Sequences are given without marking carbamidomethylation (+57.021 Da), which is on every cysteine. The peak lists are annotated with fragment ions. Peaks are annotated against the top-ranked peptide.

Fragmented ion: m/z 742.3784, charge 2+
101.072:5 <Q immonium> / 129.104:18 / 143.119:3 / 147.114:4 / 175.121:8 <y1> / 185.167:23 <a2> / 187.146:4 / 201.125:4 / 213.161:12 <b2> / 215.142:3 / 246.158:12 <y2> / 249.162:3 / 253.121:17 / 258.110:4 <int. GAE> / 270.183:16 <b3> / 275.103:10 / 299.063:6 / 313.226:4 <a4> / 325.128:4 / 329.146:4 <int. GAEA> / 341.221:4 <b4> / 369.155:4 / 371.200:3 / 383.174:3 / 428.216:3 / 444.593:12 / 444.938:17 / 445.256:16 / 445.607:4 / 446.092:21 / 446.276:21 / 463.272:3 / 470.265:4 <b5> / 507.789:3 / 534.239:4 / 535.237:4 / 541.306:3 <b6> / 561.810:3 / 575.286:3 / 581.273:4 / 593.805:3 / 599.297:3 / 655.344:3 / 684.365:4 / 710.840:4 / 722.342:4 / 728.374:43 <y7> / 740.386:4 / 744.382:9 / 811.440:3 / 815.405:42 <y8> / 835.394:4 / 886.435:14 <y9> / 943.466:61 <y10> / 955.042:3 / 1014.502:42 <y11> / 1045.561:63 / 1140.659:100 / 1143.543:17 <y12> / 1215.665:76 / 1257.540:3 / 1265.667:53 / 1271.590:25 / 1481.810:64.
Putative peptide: VLGAEAGASPAQGEAR, 0.99
PTMs: none | Chemical formula: C61H102N20O23 | Monoisotopic mass: 1482.7427 Da | Error: -0.3 ppm | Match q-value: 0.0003 | Protein match: Cytoplasmic tRNA 2-thiolation protein 2 (Ctu2, Q3U308) | Protein positions: 192-207 | Taxon: Mus musculus | Precursor neutral mass: 1482.742 Da | Residues whose order the peaks leave open: V1-L2, P10-E14

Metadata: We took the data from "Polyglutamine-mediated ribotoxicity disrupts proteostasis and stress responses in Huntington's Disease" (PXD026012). The study covers Homo sapiens and Mus musculus. Sample conditions: method: HCD, Orbitrap MS/MS peak list (MaxQuant). Digest: trypsin. Charge deconvolution was applied to those fragments whose charge was readable.